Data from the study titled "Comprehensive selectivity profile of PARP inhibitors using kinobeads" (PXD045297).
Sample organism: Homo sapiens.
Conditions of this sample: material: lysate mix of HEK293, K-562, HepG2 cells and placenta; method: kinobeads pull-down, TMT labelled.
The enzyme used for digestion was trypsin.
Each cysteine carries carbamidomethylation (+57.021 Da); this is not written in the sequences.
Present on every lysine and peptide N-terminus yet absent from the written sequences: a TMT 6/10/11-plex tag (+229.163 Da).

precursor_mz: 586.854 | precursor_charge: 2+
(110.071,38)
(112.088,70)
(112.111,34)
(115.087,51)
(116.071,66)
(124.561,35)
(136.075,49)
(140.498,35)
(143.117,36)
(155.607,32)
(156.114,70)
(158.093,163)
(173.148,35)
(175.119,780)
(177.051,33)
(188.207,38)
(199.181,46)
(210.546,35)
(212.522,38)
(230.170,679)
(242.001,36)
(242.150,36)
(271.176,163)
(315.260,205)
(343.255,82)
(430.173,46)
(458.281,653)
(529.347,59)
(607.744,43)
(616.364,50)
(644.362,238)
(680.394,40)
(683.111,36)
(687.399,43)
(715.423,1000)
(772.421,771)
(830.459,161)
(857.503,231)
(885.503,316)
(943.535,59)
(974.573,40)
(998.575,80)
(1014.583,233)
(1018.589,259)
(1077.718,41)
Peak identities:
- 175.119: y1 +R
- 529.347: y5
- 715.423: y6 +W
- 830.459: y7 +D
- 343.255: b1 +L
- 458.281: b2 +D
- 644.362: b3 +W
- 772.421: b5 +AG
- 885.503: b6 +L
- 158.093: y1-17
- 271.176: y2-17
- 315.260: a1
- 616.364: a3
- 857.503: a6
- 242.150: int AGL
- 430.173: int DWAG
- 112.088: Imm-R-17
- 230.170: tag ion
Interpretation: LDWAGLLR
P(correct): 99%
Chemical formula: C52[13C]4H90N13[15N]O13
Explained intensity: 78%
Bond coverage: 6 of 7
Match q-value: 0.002
Protein match: Microtubule-associated serine/threonine-protein kinase 3 (MAST3, O60307)
Species: Homo sapiens
Neutral mass: 1171.693 Da